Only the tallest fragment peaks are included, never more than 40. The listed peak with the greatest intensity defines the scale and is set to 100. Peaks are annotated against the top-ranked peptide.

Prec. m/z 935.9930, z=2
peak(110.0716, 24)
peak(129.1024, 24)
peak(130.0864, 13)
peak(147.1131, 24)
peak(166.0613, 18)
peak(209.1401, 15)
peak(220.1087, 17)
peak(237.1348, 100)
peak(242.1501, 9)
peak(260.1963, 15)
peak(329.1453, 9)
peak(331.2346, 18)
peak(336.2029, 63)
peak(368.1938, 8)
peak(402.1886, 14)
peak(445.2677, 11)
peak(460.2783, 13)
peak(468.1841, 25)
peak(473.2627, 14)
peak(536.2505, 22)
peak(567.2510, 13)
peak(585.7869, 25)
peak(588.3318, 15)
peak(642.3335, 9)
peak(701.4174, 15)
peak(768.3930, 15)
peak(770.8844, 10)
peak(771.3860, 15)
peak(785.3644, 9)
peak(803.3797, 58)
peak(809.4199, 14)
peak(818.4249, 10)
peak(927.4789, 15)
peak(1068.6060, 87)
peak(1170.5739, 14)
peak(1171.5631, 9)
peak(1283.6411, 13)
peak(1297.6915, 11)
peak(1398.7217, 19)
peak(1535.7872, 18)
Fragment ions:
  147.11 y1
  260.20 y2
  331.23 y3
  460.28 y4
  588.33 y5
  701.42 y6
  1068.61 y10
  1297.69 y12
  1398.72 y13
  1535.79 y14
  768.39 y14++
  237.13 b2
  336.20 b3
  473.26 b4
  803.38 b7
  536.25 b10++
  1170.57 b11
  585.79 b11++
  1283.64 b12
  642.33 b12++
  770.88 b14++
  129.10 y1-H2O
  130.09 y1-NH3
  809.42 y15-NH3++
  785.36 b7-H2O
  209.14 a2
  445.27 a4
  927.48 parent-NH3++
  242.15 int LQ
  329.15 int QEA
  368.19 int PGNV
  468.18 int HTND
  110.07 Imm-H
  771.39 b14++ isotope
Leading candidate: VHVHTNDPGNVLQEALK (prob. 99%)
Theoretical neutral mass: 1869.9697 Da
Precursor error: +0.9 ppm
Neutral mass: 1869.971 Da
Order not shown by the fragments: V1-H2, N6-D7, P8-N10

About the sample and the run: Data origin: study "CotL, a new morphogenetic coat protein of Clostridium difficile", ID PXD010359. The origin of the sample is Clostridioides difficile 630. Recorded for this sample: strain: 630; material: spores; extract: total spore proteins, urea 8 M. The peptides result from digestion with trypsin. Data were collected with HCD fragmentation on Q Exactive HF.